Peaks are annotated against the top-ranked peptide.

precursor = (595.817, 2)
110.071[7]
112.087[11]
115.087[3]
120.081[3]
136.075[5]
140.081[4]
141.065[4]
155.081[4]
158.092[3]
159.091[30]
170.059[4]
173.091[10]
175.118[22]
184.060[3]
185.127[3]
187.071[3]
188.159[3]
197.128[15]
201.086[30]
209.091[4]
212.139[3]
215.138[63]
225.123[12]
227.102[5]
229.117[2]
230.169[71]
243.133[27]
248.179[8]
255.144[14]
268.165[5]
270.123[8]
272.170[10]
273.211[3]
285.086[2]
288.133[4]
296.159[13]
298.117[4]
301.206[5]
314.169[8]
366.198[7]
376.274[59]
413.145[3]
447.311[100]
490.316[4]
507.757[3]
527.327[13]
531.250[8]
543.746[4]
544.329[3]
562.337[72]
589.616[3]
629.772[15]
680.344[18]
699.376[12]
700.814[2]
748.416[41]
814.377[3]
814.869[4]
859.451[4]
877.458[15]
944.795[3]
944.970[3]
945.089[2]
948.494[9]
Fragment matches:
* 376.27 = y1
* 447.31 = y2
* 562.34 = y3
* 748.42 = y4
* 877.46 = y5
* 948.49 = y6
* 243.13 = b2
* 314.17 = b3
* 544.33 = y3-H2O
* 366.20 = y4-NH3^2+
* 859.45 = y5-H2O
* 225.12 = b2-H2O
* 296.16 = b3-H2O
* 215.14 = a2
* 173.09 = internal-AE-CO
* 185.13 = internal-LA
* 187.07 = internal-DA
* 201.09 = internal-AE
* 159.09 = Imm-W
* 230.17 = whole tag
Putative peptide: ELAEWDAK[TMT6plex] (prob. 99%)
Modified residues: a TMT 6/10/11-plex tag on K8
Chemical formula: C51[13C]4H84N11[15N]O17
Monoisotopic mass: 1189.6182 Da
Share of listed intensity explained: 69%
Bonds covered: 6 of 7
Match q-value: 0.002
Precursor neutral mass: 1189.619 Da

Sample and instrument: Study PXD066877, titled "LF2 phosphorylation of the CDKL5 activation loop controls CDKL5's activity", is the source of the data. Derived from Chlamydomonas reinhardtii. Recorded for this sample: method: TMT 6-plex, Q Exactive Plus. Digestion of the proteins employed trypsin. Fragmentation | HCD.